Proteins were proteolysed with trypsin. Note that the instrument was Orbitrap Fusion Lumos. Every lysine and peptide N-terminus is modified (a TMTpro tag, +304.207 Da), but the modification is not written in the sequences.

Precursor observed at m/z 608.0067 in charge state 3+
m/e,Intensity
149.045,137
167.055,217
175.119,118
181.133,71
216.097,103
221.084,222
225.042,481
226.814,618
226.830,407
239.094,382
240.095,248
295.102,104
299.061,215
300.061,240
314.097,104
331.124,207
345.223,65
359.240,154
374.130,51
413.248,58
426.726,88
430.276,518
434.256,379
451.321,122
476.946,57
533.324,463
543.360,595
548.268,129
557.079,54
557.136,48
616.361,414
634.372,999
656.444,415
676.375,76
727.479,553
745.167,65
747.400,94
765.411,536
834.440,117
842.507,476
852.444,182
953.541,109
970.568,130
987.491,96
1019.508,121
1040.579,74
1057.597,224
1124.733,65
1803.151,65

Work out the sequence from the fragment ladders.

Precursor m/z 608.0067 at 3+ works out to 1820.998 Da neutral mass.

The y series goes from the C-terminus, and its starting value is water plus a proton (19.018):
y1 175.119: +156.101 = R
y3 359.240: +184.121 = tentatively A + L/I, order unknown
y4 430.276: +71.036 = A
y5 543.360: +113.084 = L/I
y6 656.444: +113.084 = L/I
y7 727.479: +71.035 = A
y8 842.507: +115.028 = D
y9 970.568: +128.061 = Q
y10 1057.597: +87.029 = S
Mass difference, last y ion to MH+: 764.41 = an unread stretch

For the b series, read from the N-terminus and start from a proton (1.007):
b1 434.256: +433.249 = E with the terminal +304.21
b2 533.324: +99.068 = V
b3 634.372: +101.048 = T
b4 765.411: +131.039 = M
b5 852.444: +87.033 = S

What the steps support is EVTMSQDALLA(184.121 Da)R; they leave the rest open. Any L could be I.

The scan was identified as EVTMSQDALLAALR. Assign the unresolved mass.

184.121 = AL (calculated 184.121)
The peptide's calculated mass is 1820.999 Da.

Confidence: 99%
Peaks accounted for: 175.12 y1; 216.10 int. SQ; 331.12 int. SQD; 359.24 y3; 413.25 y4-NH3; 430.28 y4; 434.26 b1; 533.32 b2; 543.36 y5; 616.36 b3-H2O; 634.37 b3; 656.44 y6; 727.48 y7; 747.40 b4-H2O; 765.41 b4; 834.44 b5-H2O; 842.51 y8; 852.44 b5; 953.54 y9-NH3; 970.57 y9; 1040.58 y10-NH3; 1057.60 y10